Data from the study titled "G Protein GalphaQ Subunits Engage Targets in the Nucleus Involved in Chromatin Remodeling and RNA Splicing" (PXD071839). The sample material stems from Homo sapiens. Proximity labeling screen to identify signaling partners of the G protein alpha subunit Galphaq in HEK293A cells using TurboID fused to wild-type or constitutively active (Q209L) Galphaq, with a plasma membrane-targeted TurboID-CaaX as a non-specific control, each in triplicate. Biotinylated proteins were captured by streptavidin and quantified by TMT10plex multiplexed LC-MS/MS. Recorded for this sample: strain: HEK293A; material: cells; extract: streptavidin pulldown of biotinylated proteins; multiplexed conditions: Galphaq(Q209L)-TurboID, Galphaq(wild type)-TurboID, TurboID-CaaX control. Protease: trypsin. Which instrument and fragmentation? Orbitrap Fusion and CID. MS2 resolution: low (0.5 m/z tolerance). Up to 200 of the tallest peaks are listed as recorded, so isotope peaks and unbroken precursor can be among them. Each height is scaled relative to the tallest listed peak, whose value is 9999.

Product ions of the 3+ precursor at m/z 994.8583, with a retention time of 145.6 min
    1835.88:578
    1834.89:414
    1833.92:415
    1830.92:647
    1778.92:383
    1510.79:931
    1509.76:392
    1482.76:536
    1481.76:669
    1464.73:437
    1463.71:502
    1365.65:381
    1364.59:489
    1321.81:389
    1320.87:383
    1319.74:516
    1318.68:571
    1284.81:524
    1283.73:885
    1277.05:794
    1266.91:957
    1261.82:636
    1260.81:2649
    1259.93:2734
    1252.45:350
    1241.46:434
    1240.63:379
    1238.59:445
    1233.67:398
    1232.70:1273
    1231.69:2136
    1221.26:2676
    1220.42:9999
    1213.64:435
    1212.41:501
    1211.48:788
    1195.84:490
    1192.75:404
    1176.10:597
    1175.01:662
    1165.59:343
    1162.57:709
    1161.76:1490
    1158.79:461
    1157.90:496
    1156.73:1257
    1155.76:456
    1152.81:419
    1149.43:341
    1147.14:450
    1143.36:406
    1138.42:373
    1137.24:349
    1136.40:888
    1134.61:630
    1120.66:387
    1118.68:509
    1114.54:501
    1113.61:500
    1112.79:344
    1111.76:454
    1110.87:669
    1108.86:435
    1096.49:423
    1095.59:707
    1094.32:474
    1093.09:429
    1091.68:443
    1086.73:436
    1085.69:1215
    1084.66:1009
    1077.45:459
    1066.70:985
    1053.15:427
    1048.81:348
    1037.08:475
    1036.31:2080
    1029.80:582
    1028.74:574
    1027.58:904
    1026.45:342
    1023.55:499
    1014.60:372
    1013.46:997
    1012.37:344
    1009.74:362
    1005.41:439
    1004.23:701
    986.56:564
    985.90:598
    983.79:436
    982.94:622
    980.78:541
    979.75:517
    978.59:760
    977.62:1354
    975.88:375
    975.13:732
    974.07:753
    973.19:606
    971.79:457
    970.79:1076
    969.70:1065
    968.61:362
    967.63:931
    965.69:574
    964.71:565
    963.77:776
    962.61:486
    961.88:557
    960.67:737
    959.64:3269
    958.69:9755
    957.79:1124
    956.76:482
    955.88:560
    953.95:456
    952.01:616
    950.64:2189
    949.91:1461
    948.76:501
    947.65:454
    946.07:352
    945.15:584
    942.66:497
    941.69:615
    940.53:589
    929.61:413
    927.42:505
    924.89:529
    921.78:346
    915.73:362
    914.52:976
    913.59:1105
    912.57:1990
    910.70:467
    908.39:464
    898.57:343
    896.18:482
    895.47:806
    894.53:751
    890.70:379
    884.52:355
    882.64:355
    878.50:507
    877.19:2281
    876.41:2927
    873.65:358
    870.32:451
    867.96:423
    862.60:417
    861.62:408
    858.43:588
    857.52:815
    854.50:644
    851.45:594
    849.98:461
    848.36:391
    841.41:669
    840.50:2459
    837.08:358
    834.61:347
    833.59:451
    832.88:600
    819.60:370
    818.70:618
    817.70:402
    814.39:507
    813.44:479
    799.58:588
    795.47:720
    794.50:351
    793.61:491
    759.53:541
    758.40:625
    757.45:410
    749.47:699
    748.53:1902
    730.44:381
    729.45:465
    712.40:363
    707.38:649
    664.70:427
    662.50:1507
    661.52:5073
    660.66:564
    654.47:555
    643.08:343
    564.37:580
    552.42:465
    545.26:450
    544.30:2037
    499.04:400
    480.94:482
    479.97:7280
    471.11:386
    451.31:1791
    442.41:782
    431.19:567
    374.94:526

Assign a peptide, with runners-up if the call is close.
{"SDVEIPATVTAFSFEDDTVPLSPLK[TMTpro]": "99%"}

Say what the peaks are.
451.31: y1, 564.37: y2, 661.52: y3, 748.53: y4, 861.62: y5, 958.69: y6, 479.97: y6^2, 876.41: y13^2, 949.91: y14^2, 1036.31: y16^2, 1085.69: y17^2, 1136.40: y18^2, 1220.42: y20^2, 431.19: b4, 544.30: b5, 712.40: b7, 813.44: b8, 912.57: b9, 1084.66: b11, 1231.69: b12, 1318.68: b13, 1161.76: b22^2, 1266.91: b24^2, 795.47: b8-H2O, 894.53: b9-H2O, 895.47: b9-NH3, 1013.46: b10 or b19^2, 545.26: b5 13C, 662.50: y3 13C, 749.47: y4 13C, 913.59: b9 13C, 959.64: y6 13C, 1232.70: b12 13C, 1319.74: b13 13C

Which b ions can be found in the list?
b4, b5, b7, b8, b9, b11, b12, b13, b22 and b24.

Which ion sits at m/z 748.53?
m/z 748.53 is identified as y4, representing the last 4 residues (SPLK), charge 1+.